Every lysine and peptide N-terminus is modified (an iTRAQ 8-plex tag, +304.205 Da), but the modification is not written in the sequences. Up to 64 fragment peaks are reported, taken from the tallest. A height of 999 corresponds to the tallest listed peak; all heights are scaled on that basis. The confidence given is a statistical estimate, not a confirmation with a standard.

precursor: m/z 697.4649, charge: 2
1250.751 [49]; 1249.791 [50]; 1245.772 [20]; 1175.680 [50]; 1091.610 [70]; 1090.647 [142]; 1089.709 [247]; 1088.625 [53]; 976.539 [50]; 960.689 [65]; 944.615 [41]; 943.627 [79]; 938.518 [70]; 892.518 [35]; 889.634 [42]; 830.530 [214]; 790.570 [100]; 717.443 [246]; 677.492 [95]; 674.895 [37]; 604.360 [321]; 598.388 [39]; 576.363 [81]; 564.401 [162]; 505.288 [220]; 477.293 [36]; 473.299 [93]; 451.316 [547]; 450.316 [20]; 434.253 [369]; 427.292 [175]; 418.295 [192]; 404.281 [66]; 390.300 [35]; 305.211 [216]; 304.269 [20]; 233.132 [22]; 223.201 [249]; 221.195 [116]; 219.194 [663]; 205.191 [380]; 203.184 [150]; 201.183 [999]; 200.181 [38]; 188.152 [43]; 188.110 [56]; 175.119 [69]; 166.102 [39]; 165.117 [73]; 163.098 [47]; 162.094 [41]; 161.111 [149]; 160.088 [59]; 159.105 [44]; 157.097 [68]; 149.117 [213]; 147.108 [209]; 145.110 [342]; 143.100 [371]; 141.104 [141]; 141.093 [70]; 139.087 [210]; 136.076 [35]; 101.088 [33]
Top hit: EAVLLLK [98%]
Mass error: -0.9 ppm
Annotation:
1250.751 [49] = none; 1249.791 [50] = none; 1245.772 [20] = none; 1175.680 [50] = none; 1091.610 [70] = none; 1090.647 [142] = none; 1089.709 [247] = none; 1088.625 [53] = none; 976.539 [50] = none; 960.689 [65] = y6; 944.615 [41] = none; 943.627 [79] = b6; 938.518 [70] = none; 892.518 [35] = none; 889.634 [42] = y5; 830.530 [214] = b5; 790.570 [100] = y4; 717.443 [246] = b4; 677.492 [95] = y3; 674.895 [37] = none; 604.360 [321] = b3; 598.388 [39] = none; 576.363 [81] = a3; 564.401 [162] = y2; 505.288 [220] = b2; 477.293 [36] = a2; 473.299 [93] = none; 451.316 [547] = y1; 450.316 [20] = none; 434.253 [369] = b1; 427.292 [175] = none; 418.295 [192] = none; 404.281 [66] = none; 390.300 [35] = none; 305.211 [216] = whole tag; 304.269 [20] = none; 233.132 [22] = none; 223.201 [249] = none; 221.195 [116] = none; 219.194 [663] = none; 205.191 [380] = none; 203.184 [150] = none; 201.183 [999] = none; 200.181 [38] = none; 188.152 [43] = none; 188.110 [56] = none; 175.119 [69] = none; 166.102 [39] = none; 165.117 [73] = none; 163.098 [47] = none; 162.094 [41] = none; 161.111 [149] = none; 160.088 [59] = none; 159.105 [44] = none; 157.097 [68] = none; 149.117 [213] = none; 147.108 [209] = none; 145.110 [342] = none; 143.100 [371] = none; 141.104 [141] = none; 141.093 [70] = none; 139.087 [210] = none; 136.076 [35] = none; 101.088 [33] = none

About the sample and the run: The sample under study is from Acanthochromis polyacanthus. Recorded for this sample: material: whole brain; time: juvenile, 5 weeks old; extract: protein, tryptic peptides, SCX fractionated; mixed channels: control and elevated CO2 (short-term, long-term, inter-generational) for sensitive and tolerant parental phenotypes. Digestion enzyme: trypsin. Acquisition instrument: Q Exactive HF.